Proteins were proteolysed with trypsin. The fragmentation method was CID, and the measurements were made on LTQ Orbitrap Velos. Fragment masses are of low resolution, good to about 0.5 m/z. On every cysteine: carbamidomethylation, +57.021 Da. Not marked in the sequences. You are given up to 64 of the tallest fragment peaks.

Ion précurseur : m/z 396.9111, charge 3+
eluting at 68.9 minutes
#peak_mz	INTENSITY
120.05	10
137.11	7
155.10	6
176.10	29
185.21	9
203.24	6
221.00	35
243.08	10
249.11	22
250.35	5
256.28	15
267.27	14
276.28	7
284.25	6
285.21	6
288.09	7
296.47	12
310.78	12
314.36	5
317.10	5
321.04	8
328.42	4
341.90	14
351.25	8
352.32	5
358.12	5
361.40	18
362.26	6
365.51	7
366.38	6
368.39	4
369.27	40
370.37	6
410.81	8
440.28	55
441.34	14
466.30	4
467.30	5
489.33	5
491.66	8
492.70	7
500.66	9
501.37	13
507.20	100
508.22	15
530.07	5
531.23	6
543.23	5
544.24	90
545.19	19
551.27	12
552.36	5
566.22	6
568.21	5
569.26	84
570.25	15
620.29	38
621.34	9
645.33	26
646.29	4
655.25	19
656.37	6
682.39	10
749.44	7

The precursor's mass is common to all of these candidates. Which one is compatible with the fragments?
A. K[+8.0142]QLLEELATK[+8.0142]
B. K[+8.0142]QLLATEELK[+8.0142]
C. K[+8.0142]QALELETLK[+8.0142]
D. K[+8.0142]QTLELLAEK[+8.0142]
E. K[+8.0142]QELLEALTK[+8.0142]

It is E, K[+8.0142]QELLEALTK[+8.0142]. The b and y ion matches total 11 for A, 3 for B, 5 for C, 4 for D and 16 for E.

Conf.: 99%
Peak identities:
507.20,b4
569.26,y5
440.28,y4
369.27,y3
620.29,b5
221.00,y4(2+)
508.22,b4 13C
570.25,y5 13C
256.28,y2
341.90,y6(2+)
441.34,y4 13C
310.78,b5(2+)
682.39,y6
185.21,y3(2+)
621.34,b5 13C
410.81,b7(2+)
351.25,y3-H2O
749.44,b6
137.11,y1-H2O
370.37,y3 13C
285.21,y5(2+)
155.10,y1
489.33,b4-H2O
467.30,b8(2+)